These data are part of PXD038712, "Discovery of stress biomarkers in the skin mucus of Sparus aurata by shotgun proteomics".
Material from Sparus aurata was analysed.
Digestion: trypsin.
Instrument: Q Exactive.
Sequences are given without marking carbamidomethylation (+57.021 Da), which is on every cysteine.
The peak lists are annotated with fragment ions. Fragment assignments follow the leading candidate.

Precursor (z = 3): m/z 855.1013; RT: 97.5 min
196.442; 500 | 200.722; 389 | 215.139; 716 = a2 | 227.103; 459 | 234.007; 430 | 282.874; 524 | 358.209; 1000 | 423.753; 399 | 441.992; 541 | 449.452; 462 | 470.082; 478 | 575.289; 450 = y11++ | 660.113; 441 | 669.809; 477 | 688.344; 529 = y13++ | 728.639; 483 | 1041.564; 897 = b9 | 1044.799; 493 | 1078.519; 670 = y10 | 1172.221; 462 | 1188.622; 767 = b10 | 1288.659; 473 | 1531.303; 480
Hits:
#1 ELSELLRAEFPEAGSTSKNELDK (0.60)